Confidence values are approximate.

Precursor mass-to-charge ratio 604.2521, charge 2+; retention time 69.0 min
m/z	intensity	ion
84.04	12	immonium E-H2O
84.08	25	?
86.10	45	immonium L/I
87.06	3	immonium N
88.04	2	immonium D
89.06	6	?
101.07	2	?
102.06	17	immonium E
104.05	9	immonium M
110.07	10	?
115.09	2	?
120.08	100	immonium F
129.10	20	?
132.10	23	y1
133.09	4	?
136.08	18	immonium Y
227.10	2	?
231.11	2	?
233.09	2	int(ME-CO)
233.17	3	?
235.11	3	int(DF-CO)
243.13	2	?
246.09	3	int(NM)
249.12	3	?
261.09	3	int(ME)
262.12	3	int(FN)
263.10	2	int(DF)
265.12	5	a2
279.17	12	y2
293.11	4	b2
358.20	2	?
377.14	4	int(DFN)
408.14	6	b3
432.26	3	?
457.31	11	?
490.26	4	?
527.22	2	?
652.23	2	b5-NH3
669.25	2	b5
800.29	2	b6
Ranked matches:
  YEDFNMEFL, 0.99
Error: -0.6 ppm; Species: Homo sapiens

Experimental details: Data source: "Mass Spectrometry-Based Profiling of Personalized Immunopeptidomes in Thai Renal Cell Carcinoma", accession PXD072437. Organism: Homo sapiens. Sample conditions: material: kidney tumour tissue; clinical group: renal cell carcinoma; extract: HLA class I immunopeptides (W6/32 immunoprecipitation); fraction: 8. Peptides analyzed as is, no protease digest. Instrument: Q Exactive HF.